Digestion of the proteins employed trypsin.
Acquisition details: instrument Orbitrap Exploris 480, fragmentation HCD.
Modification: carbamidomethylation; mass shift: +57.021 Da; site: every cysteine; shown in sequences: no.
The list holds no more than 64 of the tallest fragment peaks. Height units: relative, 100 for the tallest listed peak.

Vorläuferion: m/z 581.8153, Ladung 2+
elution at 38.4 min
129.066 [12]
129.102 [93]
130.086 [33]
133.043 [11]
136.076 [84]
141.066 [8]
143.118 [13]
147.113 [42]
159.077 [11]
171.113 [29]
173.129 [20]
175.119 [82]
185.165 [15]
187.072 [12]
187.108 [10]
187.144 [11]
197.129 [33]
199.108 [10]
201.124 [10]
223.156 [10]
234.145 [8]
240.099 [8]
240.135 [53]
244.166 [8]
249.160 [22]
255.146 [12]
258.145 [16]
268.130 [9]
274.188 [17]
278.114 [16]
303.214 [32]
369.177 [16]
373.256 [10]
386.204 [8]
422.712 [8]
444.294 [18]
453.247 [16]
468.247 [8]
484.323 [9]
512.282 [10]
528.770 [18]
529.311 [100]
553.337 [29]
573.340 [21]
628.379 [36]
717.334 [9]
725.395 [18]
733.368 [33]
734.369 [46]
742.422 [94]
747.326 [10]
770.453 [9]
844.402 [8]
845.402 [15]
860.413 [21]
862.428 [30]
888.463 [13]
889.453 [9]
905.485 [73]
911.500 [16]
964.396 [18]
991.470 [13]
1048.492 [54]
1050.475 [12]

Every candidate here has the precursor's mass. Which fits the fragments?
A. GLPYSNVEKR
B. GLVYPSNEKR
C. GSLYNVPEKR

C
Tally of matched b and y ions: 4 for A, 4 for B and 9 for C.

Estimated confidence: very high, 99%
Fragment assignments: 136.076 Imm-Y; 173.129 int SL-CO; 175.119 y1; 197.129 int VP; 201.124 int SL; 240.135 b3-H2O; 258.145 b3; 278.114 int YN; 303.214 y2; 453.247 y7 2+; 512.282 y4-NH3; 529.311 y4; 628.379 y5; 725.395 y6-NH3; 742.422 y6; 860.413 b8; 888.463 y7-NH3; 905.485 y7
Probable co-eluting peptide: LGEQCEAVVR, 2+, precursor 580.79. Ions: 171.113 b2; 274.188 y2; 373.256 y3; 444.294 y4; 573.340 y5; 733.368 y6